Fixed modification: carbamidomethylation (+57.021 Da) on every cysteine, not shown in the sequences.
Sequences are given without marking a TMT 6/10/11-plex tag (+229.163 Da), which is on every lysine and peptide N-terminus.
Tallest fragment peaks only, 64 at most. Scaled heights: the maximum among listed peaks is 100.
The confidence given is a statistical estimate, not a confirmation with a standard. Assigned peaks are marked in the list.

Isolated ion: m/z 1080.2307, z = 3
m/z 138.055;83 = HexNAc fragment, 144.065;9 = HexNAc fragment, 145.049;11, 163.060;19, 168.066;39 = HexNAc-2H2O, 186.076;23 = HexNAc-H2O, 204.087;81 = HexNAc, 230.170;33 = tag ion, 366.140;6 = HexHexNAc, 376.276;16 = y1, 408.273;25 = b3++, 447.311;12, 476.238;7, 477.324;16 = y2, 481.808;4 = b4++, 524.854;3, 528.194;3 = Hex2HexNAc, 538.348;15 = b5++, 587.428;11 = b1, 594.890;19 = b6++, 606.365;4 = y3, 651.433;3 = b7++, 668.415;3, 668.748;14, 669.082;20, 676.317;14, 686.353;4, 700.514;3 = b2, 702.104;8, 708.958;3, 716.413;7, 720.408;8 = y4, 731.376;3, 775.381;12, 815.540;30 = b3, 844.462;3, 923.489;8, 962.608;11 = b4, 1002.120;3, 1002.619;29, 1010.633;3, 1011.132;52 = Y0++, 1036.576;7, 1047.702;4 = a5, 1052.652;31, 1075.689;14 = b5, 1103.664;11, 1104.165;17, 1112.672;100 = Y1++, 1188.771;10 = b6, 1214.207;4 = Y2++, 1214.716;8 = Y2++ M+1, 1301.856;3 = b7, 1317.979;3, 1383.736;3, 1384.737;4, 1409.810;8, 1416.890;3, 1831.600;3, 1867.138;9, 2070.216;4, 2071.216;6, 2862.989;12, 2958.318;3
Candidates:
- KLDFIILN[+1216.4229]ETK picked at isotope +1 [0.90]
PTMs: an N-glycan of composition HexNAc2Hex5 on N8; Chemical formula: C132[13C]12H240N19[15N]3O59; Share of listed intensity explained: 67%; Backbone bonds with an ion: 10 of 10; Protein match: Dipeptidyl peptidase 4 (DPP4, P27487); Residues: 513-523; Organism: Homo sapiens; Neutral mass: 3237.670 Da (M+1 peak); Order not shown by the fragments: none

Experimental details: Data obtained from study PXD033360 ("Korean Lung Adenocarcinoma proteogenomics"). Species of origin: Homo sapiens. Proteins were proteolysed with trypsin. Setup: Q Exactive, HCD.